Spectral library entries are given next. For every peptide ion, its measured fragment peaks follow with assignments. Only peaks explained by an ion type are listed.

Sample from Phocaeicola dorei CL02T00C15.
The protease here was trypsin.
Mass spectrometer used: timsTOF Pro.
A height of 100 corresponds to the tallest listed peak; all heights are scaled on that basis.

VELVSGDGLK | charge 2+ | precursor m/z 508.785
(229.12 : 32) <b2>
(342.20 : 15) <b3>
(429.23 : 3) <internal-ELVS>
(432.25 : 8) <y4>
(489.27 : 17) <y5>
(576.30 : 100) <y6>
(675.37 : 67) <y7>
(788.45 : 85) <y8>
(917.49 : 22) <y9>
ID confidence: 99%

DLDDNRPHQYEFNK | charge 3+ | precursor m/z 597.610
(201.13 : 11) <a2>
(229.12 : 8) <b2>
(406.19 : 8) <y6-NH3^2>
(408.22 : 9) <y3>
(482.21 : 20) <b8^2>
(501.21 : 9) <internal-DDNR>
(546.25 : 16) <b9^2>
(559.27 : 43) <y13^3>
(591.61 : 31) <precursor-H2O^3>
(591.94 : 42) <precursor-NH3^3>
(627.78 : 16) <b10^2>
(666.83 : 17) <y10^2>
(700.33 : 11) <y5>
(724.35 : 10) <y11^2>
(765.84 : 17) <b12^2>
(772.84 : 7) <y12-H2O^2>
(773.34 : 22) <y12-NH3^2>
(781.85 : 86) <y12^2>
(782.35 : 100) <y12^2 iso1>
(811.37 : 10) <y6-NH3>
(822.86 : 16) <b13^2>
ID confidence: 99%

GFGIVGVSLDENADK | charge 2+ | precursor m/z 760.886
(244.13 : 69) <y2-H2O>
(347.21 : 67) <a4>
(375.20 : 63) <b4>
(446.27 : 22) <a5>
(474.27 : 41) <b5>
(531.30 : 46) <b6>
(576.26 : 24) <y5>
(691.29 : 26) <y6>
(751.89 : 29) <precursor-H2O^2>
(752.37 : 34) <precursor-NH3^2>
(804.37 : 34) <y7>
(891.41 : 100) <y8>
(1047.49 : 76) <y10>
(1146.56 : 59) <y11>
ID confidence: 99%

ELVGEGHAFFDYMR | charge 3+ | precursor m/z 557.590
(215.14 : 4) <a2>
(324.19 : 7) <b3-H2O>
(381.15 : 7) <internal-GEGH>
(381.21 : 7) <b4-H2O>
(395.17 : 4) <internal-EGHA>
(469.22 : 12) <y3>
(543.75 : 7) <y8^2>
(566.23 : 3) <y4-H2O>
(572.26 : 20) <y9^2>
(584.25 : 15) <y4>
(627.77 : 3) <y10-H2O^2>
(636.78 : 7) <y10^2>
(656.29 : 15) <y11-H2O^2>
(665.29 : 89) <y11^2>
(665.79 : 100) <y11^2 iso1>
(704.34 : 3) <b7-H2O>
(705.82 : 7) <y12-H2O^2>
(714.82 : 44) <y12^2>
(715.33 : 52) <y12^2 iso1>
(731.32 : 15) <y5>
(771.36 : 5) <y13^2>
(878.38 : 21) <y6>
(949.42 : 23) <y7>
ID confidence: 99%

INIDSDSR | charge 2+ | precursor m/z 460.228
(228.13 : 8) <b2>
(262.15 : 25) <y2>
(341.22 : 3) <b3>
(377.18 : 11) <y3>
(464.21 : 30) <y4>
(526.25 : 3) <b5-NH3>
(579.24 : 100) <y5>
(641.27 : 3) <b6-NH3>
(675.29 : 4) <y6-NH3>
(692.32 : 93) <y6>
(789.33 : 23) <y7-NH3>
(806.36 : 74) <y7>
ID confidence: 99%